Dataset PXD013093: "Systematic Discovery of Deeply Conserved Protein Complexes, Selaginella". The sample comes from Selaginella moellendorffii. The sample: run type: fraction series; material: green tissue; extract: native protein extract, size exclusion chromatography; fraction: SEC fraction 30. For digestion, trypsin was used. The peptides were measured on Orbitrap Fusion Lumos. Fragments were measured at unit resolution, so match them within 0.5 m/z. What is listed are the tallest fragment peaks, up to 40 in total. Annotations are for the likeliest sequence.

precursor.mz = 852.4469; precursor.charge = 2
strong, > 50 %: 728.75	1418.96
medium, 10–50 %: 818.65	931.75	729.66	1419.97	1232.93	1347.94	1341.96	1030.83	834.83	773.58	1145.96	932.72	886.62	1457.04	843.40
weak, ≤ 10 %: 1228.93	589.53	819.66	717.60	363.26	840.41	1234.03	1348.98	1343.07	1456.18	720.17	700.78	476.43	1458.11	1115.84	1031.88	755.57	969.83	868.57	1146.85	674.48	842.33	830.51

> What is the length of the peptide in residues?
Residues: 15.

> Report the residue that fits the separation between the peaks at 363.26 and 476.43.
With a residue mass of 113.08, leucine or isoleucine (L/I) matches the gap of 113.17.

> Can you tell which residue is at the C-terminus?
K (lysine).

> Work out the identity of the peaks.
y3 363.26, y4 476.43, y5 589.53, y6 717.60, y7 818.65, y8 931.75, y9 1030.83, y10 1145.96, y11 1232.93, y12 1347.94, y13 1418.96, b6 674.48, b7 773.58, b8 886.62, b10 1115.84, b11 1228.93, b12 1341.96, b13 1457.04, b7-H2O 755.57, b8-H2O 868.57, y7+i 819.66, y8+i 932.72, y9+i 1031.88, y10+i 1146.85, y11+i 1234.03, b12+i 1343.07, y12+i 1348.98, y13+i 1419.97, b13+i 1458.11

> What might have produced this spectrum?
WVADSDVITQLIDTK
Posterior probability: 0.99

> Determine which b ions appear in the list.
b6, b7, b8, b10, b11, b12 and b13.

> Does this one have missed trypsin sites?
Zero.

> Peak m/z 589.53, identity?
Ion y5 is the peak at m/z 589.53: the last 5 residues (LIDTK), charge 1+.